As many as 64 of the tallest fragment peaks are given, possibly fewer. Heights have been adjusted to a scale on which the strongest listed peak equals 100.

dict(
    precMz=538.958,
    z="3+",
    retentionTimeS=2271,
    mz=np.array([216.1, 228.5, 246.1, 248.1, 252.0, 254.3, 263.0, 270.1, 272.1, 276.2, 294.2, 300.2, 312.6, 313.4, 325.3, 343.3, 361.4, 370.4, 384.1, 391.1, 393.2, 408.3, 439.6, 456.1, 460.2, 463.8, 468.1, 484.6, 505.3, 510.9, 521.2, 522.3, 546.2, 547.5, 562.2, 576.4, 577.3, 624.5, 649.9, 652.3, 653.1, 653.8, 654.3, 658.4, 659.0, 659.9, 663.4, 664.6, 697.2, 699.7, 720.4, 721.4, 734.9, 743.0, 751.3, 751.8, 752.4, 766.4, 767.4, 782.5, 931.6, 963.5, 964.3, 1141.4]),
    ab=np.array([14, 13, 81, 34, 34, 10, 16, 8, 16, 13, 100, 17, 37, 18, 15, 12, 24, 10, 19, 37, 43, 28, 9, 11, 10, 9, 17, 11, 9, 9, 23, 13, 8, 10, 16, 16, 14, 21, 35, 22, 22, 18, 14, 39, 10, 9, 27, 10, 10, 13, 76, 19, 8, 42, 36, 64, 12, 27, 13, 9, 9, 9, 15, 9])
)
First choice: LWRPVNEGSSQITK
Conf.: confident
Lower-ranked matches: none
Calculated mass: 1613.8526 Da | Explained intensity: 30% | Backbone bonds with an ion: 10 of 13 | Precursor neutral mass: 1613.852 Da | Residues the ladder does not order: P4-V5, S10-I12
Assigned peaks: y2 (248.1), a2 (272.1), b2 (300.2), y3-H2O (343.3), b3 (456.1), y5 (576.4), b5 (652.3), y12(2+) (658.4), y6 (663.4), y6+i (664.6), y7 (720.4), y7+i (721.4), b13(2+) (734.9), y13(2+) (751.8), b6 (766.4), b6+i (767.4), y9 (963.5)

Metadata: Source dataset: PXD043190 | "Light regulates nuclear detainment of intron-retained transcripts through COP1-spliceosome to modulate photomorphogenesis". Sample organism: Arabidopsis thaliana. Experimental condition: genotype: DCS5 overexpression (YFP tag); treatment: immunoprecipitation bait DCS5 (YFP tag). The digesting enzyme was trypsin. For these measurements the instrument was Orbitrap Fusion and fragmentation was done by HCD. Expect fragment mass errors of up to 0.5 m/z.